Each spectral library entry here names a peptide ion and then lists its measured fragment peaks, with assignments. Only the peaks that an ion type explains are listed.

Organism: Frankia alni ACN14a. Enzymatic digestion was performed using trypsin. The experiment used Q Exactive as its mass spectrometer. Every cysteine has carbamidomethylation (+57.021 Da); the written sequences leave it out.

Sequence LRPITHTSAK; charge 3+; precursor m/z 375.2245
84.0815: 9140 immonium K-NH3
86.0972: 1749 immonium L/I
110.0717: 9999 immonium H
129.1025: 6035 y1-H2O
130.0865: 4799 y1-NH3
147.1129: 3571 y1
175.1190: 868 b3-H2O++
183.1494: 1218 internal PI-CO
200.1399: 438 y2-H2O
211.1445: 515 internal PI
218.1512: 1396 y2
239.1136: 1024 internal TH
253.1660: 3462 b2-NH3
263.1428: 1034 y5-H2O++
270.1928: 2076 b2
272.1484: 1618 y5++
305.1826: 1410 y3
339.2506: 489 a3
350.7159: 803 b6-H2O++
359.7212: 2296 b6++
369.2216: 4116 precursor-H2O+++
397.1838: 500 internal HTSA
401.2407: 1583 b7-H2O++
406.2299: 3652 y4
410.2466: 1460 b7++
427.7418: 471 y8++
444.7572: 3349 b8-H2O++
453.7624: 1067 b8++
489.2814: 1639 b9++
525.2752: 812 y5-H2O
543.2886: 1166 y5
553.3833: 1154 a5
563.3668: 2396 b5-H2O
581.3782: 2934 b5
644.3398: 584 y6
718.4335: 844 b6
Certainty: 99%

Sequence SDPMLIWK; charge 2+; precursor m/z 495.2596
70.0659: 8232 immonium P
84.0814: 1120 immonium K-NH3
86.0971: 3964 immonium L/I
104.0534: 1061 immonium M
129.1024: 2019 y1-H2O
130.0864: 1476 y1-NH3
147.1129: 2798 y1
159.0916: 1460 immonium W
175.0715: 6728 a2
199.1800: 344 internal LI-CO
201.1057: 4084 internal PM-CO
203.0663: 4846 b2
227.1747: 437 internal LI
229.1007: 4133 internal PM
245.1322: 579 internal ML
272.1743: 309 internal IW-CO
300.1198: 316 b3
300.1707: 425 internal IW
315.1816: 457 y2-H2O
316.1655: 601 y2-NH3
333.1921: 6132 y2
342.1846: 5644 internal PML
358.2142: 557 internal MLI
394.2306: 9999 y6++
446.2757: 2261 y3
455.2688: 2398 internal PMLI
559.3610: 4555 y4
641.3483: 823 internal PMLIW
690.4009: 4245 y5
787.4542: 3962 y6
Certainty: 99%

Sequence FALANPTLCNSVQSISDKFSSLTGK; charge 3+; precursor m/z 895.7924
191.1178: 2336 a2
219.1131: 7436 b2
287.1755: 1302 y3-H2O
299.1725: 1410 internal LAN
305.1834: 1764 y3
332.1970: 4902 b3
517.2814: 1255 b5
592.3348: 1525 y6
739.4011: 1423 y7
867.4938: 2247 y8
929.4445: 2191 y17++
982.5219: 1063 y9
985.9993: 1658 y18++
1036.5181: 1532 y19++
1069.5530: 3293 y10
1076.5487: 2787 y20-NH3++
1085.0492: 9999 y20++
1142.0743: 1837 y21++
1177.5992: 1467 y22++
1182.6305: 1296 y11
1269.6718: 2782 y12
1380.7159: 1444 y13-NH3
1397.7200: 1905 y13
Certainty: 99%

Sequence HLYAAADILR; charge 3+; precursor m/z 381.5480
86.0971: 9999 immonium L/I
88.0397: 945 immonium D
110.0716: 6357 immonium H
112.0872: 823 immonium R-NH3
136.0757: 669 immonium Y
158.0927: 1466 y1-NH3
175.1191: 6840 y1
187.0708: 809 internal AD
199.1805: 882 internal IL-CO
201.1228: 2195 internal DI-CO
223.1556: 2340 a2
227.1747: 626 internal IL
229.1180: 608 internal DI
251.1504: 3857 b2
271.1747: 1056 y2-NH3
288.2032: 4348 y2
396.2034: 1660 b3-H2O
401.2871: 4660 y3
414.2125: 1988 b3
457.2528: 352 a4
485.2509: 3828 b4
516.3143: 5620 y4
528.2930: 771 a5
556.2875: 3127 b5
587.3525: 2815 y5
Certainty: 99%

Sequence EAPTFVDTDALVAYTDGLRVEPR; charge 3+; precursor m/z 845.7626
175.1190: 727 y1
181.0971: 2400 internal PT-H2O
183.0757: 409 b2-H2O
199.1078: 2619 internal PT
201.0871: 592 b2
221.1281: 564 internal TF-CO
249.1236: 418 internal TF
272.1715: 7109 y2
280.1312: 416 b3-H2O
328.1653: 2189 internal PTF-H2O
346.1761: 1654 internal PTF
381.1771: 1144 b4-H2O
403.1466: 432 internal DTDA
413.7482: 2325 y7++
445.2460: 626 internal PTFV
528.2449: 775 b5-H2O
560.2716: 739 internal PTFVD
603.3147: 359 y10++
638.8359: 870 y11++
688.3696: 1172 y12++
744.9123: 966 y13++
779.0699: 1039 y21+++
780.4307: 3818 y14++
826.4894: 2922 y7
837.9442: 1440 y15++
888.4681: 4953 y16++
936.9807: 692 y17-H2O++
945.9825: 9999 y17++
986.5048: 426 y18-H2O++
995.5162: 7616 y18++
1025.5471: 577 y9-NH3
1060.5414: 585 y19-NH3++
1069.0499: 5497 y19++
1119.5804: 2812 y20++
1168.1107: 1337 y21++
Certainty: 99%

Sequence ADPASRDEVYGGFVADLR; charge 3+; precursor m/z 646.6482
136.0758: 6381 immonium Y
159.0763: 1345 a2
175.1190: 3166 y1
187.0711: 1213 b2
213.0871: 646 internal DP
221.0913: 627 internal YG
288.2029: 9999 y2
403.2295: 1091 y3
474.2685: 3510 y4
573.3364: 3640 y5
656.2999: 2705 internal PASRDE
720.4052: 1322 y6
777.4270: 2309 y7
827.9181: 991 y15++
834.4460: 7045 y8
842.3633: 1975 b8
876.4382: 4035 y16++
941.4329: 2086 b9
997.5132: 2566 y9
1218.5375: 644 b12
1464.6707: 969 b14
Certainty: 99%